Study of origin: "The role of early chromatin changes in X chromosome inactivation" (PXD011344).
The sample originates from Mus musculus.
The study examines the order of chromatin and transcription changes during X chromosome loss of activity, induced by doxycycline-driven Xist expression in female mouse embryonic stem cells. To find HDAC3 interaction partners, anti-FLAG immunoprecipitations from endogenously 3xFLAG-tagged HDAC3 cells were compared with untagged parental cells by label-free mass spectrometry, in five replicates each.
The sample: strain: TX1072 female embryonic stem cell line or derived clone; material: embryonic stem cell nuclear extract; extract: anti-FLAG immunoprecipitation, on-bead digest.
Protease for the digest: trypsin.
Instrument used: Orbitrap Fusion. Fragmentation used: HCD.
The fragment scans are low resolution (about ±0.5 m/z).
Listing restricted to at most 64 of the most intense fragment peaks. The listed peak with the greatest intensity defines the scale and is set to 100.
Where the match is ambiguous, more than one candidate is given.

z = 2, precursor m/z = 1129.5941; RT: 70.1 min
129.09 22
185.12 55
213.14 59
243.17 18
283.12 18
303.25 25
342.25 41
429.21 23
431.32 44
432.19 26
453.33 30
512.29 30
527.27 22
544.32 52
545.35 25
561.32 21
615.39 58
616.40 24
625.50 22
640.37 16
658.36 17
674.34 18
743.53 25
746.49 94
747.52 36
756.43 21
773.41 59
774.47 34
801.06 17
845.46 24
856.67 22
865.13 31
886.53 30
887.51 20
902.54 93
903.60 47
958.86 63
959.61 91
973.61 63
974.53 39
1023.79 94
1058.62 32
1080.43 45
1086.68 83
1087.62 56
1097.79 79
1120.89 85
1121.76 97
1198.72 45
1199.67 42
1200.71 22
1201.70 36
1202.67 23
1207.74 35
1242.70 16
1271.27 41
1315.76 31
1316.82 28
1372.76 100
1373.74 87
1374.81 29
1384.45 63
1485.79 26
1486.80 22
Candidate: VIESTQDLGNDLAGVMALQRK 99%
PTMs: none
Error: +0.0 ppm
Intensity explained: 69%
Bond coverage: 19 of 20
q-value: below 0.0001
Protein match: Spectrin beta chain, non-erythrocytic 1 (Sptbn1, Q62261)
Taxon: Mus musculus
Ion assignments: 303.25 is y2+ +RK; 431.32 is y3+ +Q; 544.32 is y4+ +L; 615.39 is y5+ +A; 746.49 is y6+ +M; 845.46 is y7+ +V; 902.54 is y8+ +G; 973.61 is y9+ +A; 1086.68 is y10+ +L; 1201.70 is y11+ +D; 1315.76 is y12+ +N; 1372.76 is y13+ +G; 1485.79 is y14+ +L; 743.53 is y14++; 801.06 is y15++ +D; 865.13 is y16++ +Q; 1023.79 is y19++ +EST; 1080.43 is y20++ +I; 213.14 is b2+ +VI; 342.25 is b3+ +E; 429.21 is b4+ +S; 658.36 is b6+ +TQ; 773.41 is b7+ +D; 886.53 is b8+ +L; 129.09 is y1-H2O+; 527.27 is y4-NH3+; 512.29 is b5-H2O+; 640.37 is b6-H2O+; 756.43 is b7-NH3+; 185.12 is a2+; 1120.89 is p-H2O++; 545.35 is y4+ iso1; 616.40 is y5+ iso1; 747.52 is y6+ iso1; 774.47 is b7+ iso1; 887.51 is b8+ iso1; 903.60 is y8+ iso1; 974.53 is y9+ iso1; 1087.62 is y10+ iso1; 1202.67 is y11+ iso1; 1316.82 is y12+ iso1; 1373.74 is y13+ iso1; 1486.80 is y14+ iso1